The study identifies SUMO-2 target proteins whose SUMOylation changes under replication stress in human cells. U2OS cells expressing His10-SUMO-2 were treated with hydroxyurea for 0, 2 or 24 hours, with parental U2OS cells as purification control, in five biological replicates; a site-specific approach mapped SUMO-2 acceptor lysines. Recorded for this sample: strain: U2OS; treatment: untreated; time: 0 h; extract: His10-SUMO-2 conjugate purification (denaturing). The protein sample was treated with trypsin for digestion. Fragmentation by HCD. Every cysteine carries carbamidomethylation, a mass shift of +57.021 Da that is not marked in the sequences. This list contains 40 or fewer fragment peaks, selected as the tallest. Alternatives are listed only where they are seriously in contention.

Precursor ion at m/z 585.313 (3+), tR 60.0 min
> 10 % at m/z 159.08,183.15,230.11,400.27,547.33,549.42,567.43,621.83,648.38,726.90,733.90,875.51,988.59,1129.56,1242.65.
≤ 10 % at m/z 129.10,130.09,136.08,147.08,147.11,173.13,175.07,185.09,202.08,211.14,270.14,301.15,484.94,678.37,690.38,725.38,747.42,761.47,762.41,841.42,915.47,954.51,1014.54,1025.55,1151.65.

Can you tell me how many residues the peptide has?
A total of 15 residues.

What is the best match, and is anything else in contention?
  SSISNNYLNLTFPRK	0.99

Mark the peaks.
ion	m/z
y1	147.11
y3	400.27
y4	547.33
y5	648.38
y6	761.47
y7	875.51
y8	988.59
y9	1151.65
y11++	690.38
y12++	733.90
b2	175.07
y1-H2O	129.10
y1-NH3	130.09
y12-NH3++	725.38
b3-H2O	270.14
a2	147.08
imm. Y	136.08

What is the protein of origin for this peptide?
[F-actin]-monooxygenase MICAL2 (MICAL2, O94851), residues 647 to 661.

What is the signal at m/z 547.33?
The peak at m/z 547.33 is the ion y4, which here means the last 4 residues (FPRK), charge 1+.

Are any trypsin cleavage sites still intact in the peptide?
The missed-cleavage count is 1, with no cut after R14.

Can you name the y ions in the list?
y1, y3, y4, y5, y6, y7, y8, y9, y11 and y12.